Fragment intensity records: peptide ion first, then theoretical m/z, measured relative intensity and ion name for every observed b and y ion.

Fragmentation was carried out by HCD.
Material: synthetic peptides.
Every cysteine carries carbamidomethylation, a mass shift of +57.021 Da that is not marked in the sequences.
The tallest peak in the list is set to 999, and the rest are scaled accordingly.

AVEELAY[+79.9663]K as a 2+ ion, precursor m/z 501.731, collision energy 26
147.11 50 y1
171.11 619 b2
287.64 80 y4 2+
300.16 120 b3
390.14 270 y2
416.68 70 y6 2+
429.20 100 b4
461.18 559 y3
466.21 60 y7 2+
542.28 20 b5
574.26 460 y4
703.31 360 y5
832.35 999 y6
931.42 30 y7

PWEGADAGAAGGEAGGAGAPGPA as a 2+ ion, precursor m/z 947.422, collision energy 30
187.11 519 y2
244.13 180 y3
284.14 30 b2
341.18 999 y4
412.22 50 y5
413.18 40 b3
469.24 10 y6
470.20 20 b4
541.24 30 b5
654.32 10 y9
656.27 50 b6
727.30 40 b7
784.33 20 b8
855.36 50 b9
926.40 40 b10
983.42 20 b11
1040.44 20 b12
1169.49 40 b13
1240.52 20 b14
1354.57 10 b16
1425.60 10 b17
1482.62 20 b18
1553.66 50 b19

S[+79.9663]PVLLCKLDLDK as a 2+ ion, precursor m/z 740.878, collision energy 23
147.11 100 y1
262.14 80 y2
364.13 190 b3
375.22 110 y3
477.21 60 b4
490.25 40 y4
559.32 50 y9 2+
590.29 40 b5
603.33 50 y5
608.85 300 y10 2+
657.38 999 y11 2+
667.82 20 b11 2+
878.42 20 b7
891.46 120 y7
991.50 30 b8
1004.54 280 y8
1106.53 60 b9
1117.63 200 y9
1219.62 40 b10
1334.64 70 b11

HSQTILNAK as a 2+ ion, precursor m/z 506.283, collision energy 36
147.11 999 y1
218.15 569 y2
225.10 809 b2
332.19 440 y3
353.16 70 b3
445.28 320 y4
454.20 410 b4
567.29 649 b5
659.41 100 y6
680.37 330 b6
794.42 190 b7
874.50 240 y8

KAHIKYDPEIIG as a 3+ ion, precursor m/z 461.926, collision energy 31
189.12 250 y2
200.14 30 b2
337.20 80 b3
428.74 70 b7 2+
450.28 150 b4
477.26 50 b8 2+
541.79 999 b9 2+
578.38 30 b5
598.33 460 b10 2+
628.34 100 y11 2+
741.44 20 b6
856.47 140 b7
1082.56 100 b9

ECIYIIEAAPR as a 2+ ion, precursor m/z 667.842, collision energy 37
175.12 90 y1
272.17 200 y2
290.08 679 b2
343.21 110 y3
403.16 190 b3
414.25 470 y4
543.29 410 y5
566.23 30 b4
656.37 839 y6
769.46 659 y7
932.52 999 y8
1045.60 390 y9

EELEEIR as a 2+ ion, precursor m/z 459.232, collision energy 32
175.12 310 y1
259.09 200 b2
288.20 579 y2
330.19 40 y5 2+
372.18 60 b3
417.25 599 y3
546.29 999 y4
659.37 789 y5
788.41 70 y6

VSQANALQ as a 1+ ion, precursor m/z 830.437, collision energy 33
147.08 270 y1
260.16 320 y2
315.17 310 b3
386.20 260 b4
445.24 100 y4
500.25 310 b5
571.28 999 b6
684.37 150 b7

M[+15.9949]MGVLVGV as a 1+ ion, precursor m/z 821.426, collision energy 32
175.11 20 y2
274.18 60 y3
279.08 759 b2
336.10 689 b3
387.26 20 y4
435.17 999 b4
548.26 470 b5
647.33 100 b6
704.35 20 b7

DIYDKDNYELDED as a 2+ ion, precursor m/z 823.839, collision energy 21
229.12 529 b2
263.09 410 y2
378.11 689 y3
392.18 160 b3
491.20 440 y4
578.74 380 b9 2+
620.24 270 y5
635.30 230 b5
692.80 430 b11 2+
709.78 400 y11 2+
757.32 430 b12 2+
864.37 220 b7
1027.44 450 b8
1156.48 989 b9
1255.50 260 y10
1269.56 999 b10
1384.59 549 b11
1418.56 360 y11

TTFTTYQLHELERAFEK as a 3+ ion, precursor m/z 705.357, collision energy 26
147.11 80 y1
203.10 250 b2
276.16 20 y2
350.17 20 b3
494.26 40 y4
579.80 30 y9 2+
636.34 20 y10 2+
650.36 20 y5
700.37 20 y11 2+
781.90 180 y12 2+
810.90 20 b13 2+
832.43 330 y13 2+
882.95 659 y14 2+
956.47 999 b8
984.48 30 b16 2+
1007.01 60 y16 2+
1158.59 20 y9
1271.67 20 y10

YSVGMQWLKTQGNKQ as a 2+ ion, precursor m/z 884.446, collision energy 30
147.08 410 y1
251.10 539 b2
275.17 529 y2
407.19 290 b4
446.24 460 y4
538.23 110 b5
574.29 170 y5
615.83 130 y10 2+
666.29 210 b6
675.34 749 y6
681.35 280 y11 2+
709.86 679 y12 2+
759.40 799 y13 2+
802.91 490 y14 2+
803.44 999 y7
811.41 290 b14 2+
916.52 699 y8
965.45 180 b8
1102.60 819 y9
1194.60 160 b10
1230.66 330 y10
1322.66 210 b11
1361.70 220 y11
1418.72 460 y12
1493.72 160 b13

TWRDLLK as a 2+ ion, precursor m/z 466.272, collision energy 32
147.11 889 y1
260.20 190 y2
280.13 110 b4 2+
288.13 70 b2
336.68 80 b5 2+
373.28 150 y3
415.75 80 y6 2+
488.31 40 y4
559.26 759 b4
672.35 999 b5
785.43 929 b6
830.49 90 y6